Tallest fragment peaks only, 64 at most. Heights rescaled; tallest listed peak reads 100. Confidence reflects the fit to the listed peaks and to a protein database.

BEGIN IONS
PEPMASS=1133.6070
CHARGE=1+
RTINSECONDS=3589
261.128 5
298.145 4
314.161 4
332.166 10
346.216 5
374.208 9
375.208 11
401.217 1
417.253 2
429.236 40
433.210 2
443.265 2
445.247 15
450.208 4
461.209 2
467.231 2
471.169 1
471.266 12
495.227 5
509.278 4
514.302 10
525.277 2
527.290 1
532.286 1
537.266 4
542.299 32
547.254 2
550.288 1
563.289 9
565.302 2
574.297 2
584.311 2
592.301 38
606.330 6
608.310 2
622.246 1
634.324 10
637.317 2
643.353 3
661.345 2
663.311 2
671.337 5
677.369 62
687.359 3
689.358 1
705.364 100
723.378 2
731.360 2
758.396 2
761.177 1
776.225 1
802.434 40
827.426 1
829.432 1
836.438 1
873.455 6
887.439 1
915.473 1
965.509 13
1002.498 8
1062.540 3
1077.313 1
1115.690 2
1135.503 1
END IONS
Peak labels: 429.236 = y4 | 592.301 = y5 | 689.358 = y6 | 965.509 = y8 | 332.166 = b3 | 445.247 = b4 | 542.299 = b5 | 705.364 = b6 | 873.455 = b8 | 1002.498 = b9 | 574.297 = y5-18 | 671.337 = y6-18 | 687.359 = b6-18 | 417.253 = a4 | 514.302 = a5 | 677.369 = a6 | 261.128 = int PY | 298.145 = int PAE | 374.208 = int PYL | 461.209 = int YPAE | 471.266 = int PYLP | 537.266 = int YLPY | 634.324 = int PYLPY
Best match: APYLPYPAEL (0.40); alternatively APYPLYPAEL (0.35)
Neutral mass: 1132.600 Da

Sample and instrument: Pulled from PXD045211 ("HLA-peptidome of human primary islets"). The sample was obtained from Homo sapiens. Islets lysed by bead beating in IGEPAL buffer; HLA-I complexes immunoprecipitated with W6/32 beads, peptides acid-eluted, 5 kDa filtered, C18 cleaned; nanoElute Aurora C18 60 min gradient on timsTOF SCP, DDA-PASEF. Conditions of this sample: material: pancreatic islets; clinical group: non-diabetic donor; treatment: none (untreated); extract: HLA class I-bound peptides (W6/32 immunoprecipitation). No protease was added before measurement. The peptides were measured on timsTOF SCP.